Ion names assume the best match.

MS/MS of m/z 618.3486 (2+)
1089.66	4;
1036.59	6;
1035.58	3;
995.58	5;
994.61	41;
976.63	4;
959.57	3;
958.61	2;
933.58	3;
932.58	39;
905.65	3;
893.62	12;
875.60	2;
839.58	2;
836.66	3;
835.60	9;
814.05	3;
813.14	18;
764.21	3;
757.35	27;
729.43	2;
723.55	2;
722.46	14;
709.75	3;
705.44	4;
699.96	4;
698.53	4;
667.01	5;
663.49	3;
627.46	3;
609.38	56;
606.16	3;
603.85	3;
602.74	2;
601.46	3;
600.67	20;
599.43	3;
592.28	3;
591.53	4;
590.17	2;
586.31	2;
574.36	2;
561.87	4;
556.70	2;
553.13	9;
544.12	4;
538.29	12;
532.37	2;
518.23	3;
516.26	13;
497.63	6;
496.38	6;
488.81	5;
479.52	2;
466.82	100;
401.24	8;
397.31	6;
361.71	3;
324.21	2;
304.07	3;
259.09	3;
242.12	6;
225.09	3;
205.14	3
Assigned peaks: 538.29 -> y4 | 722.46 -> y6 +IA | 361.71 -> y6^2 | 932.58 -> y8 +PI | 516.26 -> y9^2 +V | 205.14 -> b2 +GF | 627.46 -> b6 | 698.53 -> b7 +A | 705.44 -> y6-NH3 | 496.38 -> b5-H2O | 599.43 -> a6 | 401.24 -> y3 or b4 | 466.82 -> y8^2 or b9^2 | 835.60 -> y7 or b8 | 723.55 -> y6+i | 933.58 -> y8+i
Candidates:
1. GFVPIIAHPER: 0.99
Modifications: none | Error: +0.3 ppm | Neutral mass: 1234.683 Da | Residues the ladder does not order: G1-F2, P4-I5, H8-R11

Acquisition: The sample was sourced from Staphylococcus aureus subsp. aureus str. Newman. The sample: strain: Newman; material: cells; medium: chemically defined medium without methionine; treatment: methionine addition after methionine deprivation; dose: 10 mM methionine; time: 240 min after methionine addition; method: Orbitrap Elite, label-free. Peptides were produced with trypsin as the protease. The fragmentation method was CID. Fragment m/z values are accurate only to about 0.5.